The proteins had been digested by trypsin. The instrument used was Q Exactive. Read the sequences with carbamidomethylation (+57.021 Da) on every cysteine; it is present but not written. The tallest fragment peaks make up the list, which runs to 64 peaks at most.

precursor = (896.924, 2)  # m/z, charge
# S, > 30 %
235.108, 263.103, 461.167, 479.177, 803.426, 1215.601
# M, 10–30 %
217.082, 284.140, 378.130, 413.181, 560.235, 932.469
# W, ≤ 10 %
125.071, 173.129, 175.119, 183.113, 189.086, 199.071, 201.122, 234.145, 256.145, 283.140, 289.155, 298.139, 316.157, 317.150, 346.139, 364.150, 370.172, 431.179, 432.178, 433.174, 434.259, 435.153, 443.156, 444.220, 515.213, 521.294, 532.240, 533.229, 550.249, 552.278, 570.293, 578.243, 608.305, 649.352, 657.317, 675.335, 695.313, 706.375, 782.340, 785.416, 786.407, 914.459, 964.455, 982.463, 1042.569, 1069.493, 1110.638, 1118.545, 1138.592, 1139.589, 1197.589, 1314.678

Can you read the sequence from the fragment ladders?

Precursor m/z 896.924, charge 2+, neutral mass 1791.833 Da.

y ladder (C-terminus first), start = water + proton (19.018):
y2 234.145: +215.127 = a mass that would fit K + S
y4 434.259: +200.114 = a mass that would fit L/I + S, or T + V
y5 521.294: +87.035 = S
y6 649.352: +128.058 = Q
y7 706.375: +57.023 = G
y8 803.426: +97.051 = P
y9 932.469: +129.043 = E
y10 1118.545: +186.076 = W
y11 1215.601: +97.056 = P
y12 1314.678: +99.077 = V
From: last y ion; to: whole peptide (MH+); difference: 478.16 = a stretch of undetermined residues

b series read N-terminus first; origin at a proton (1.007):
b2 263.103: +262.096 = a mass that would fit D + F, or M + M
b3 378.130: +115.027 = D
b4 479.177: +101.047 = T
b5 578.243: +99.066 = V

So far the sequence reads [262.096]DTVPWEPGQS[200.114][215.127], with masses in place of the unread parts.

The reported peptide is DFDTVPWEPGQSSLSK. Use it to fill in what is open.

DF accounts for the 262.096 gap (calc. 262.095).
SL accounts for the 200.114 gap (calc. 200.116).
SK accounts for the 215.127 gap (calc. 215.127).
Its calculated mass is 1791.832 Da, and the precursor gives 1791.833.

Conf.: 99%
Matched peaks: 1215.601 -> y11; 803.426 -> y8; 461.167 -> b4-18; 263.103 -> b2; 235.108 -> a2; 479.177 -> b4; 413.181 -> internal PWE; 378.130 -> b3; 932.469 -> y9; 217.082 -> internal DT; 560.235 -> b5-18; 284.140 -> internal PW; 914.459 -> y9-18; 608.305 -> y11^2; 346.139 -> internal FDT-18; 1118.545 -> y10; 1197.589 -> y11-18; 256.145 -> internal PW-28; 785.416 -> y8-18; 283.140 -> internal PGQ; 521.294 -> y5; 199.071 -> internal DT-18; 370.172 -> internal PGQS; 364.150 -> internal FDT; 570.293 -> internal PGQSSL; 578.243 -> b5; 706.375 -> y7; 550.249 -> a5; 695.313 -> internal PWEPGQ; 173.129 -> internal TV-28; 234.145 -> y2; 434.259 -> y4; 1314.678 -> y12; 201.122 -> internal TV; 183.113 -> internal TV-18; 189.086 -> internal DT-28; 649.352 -> y6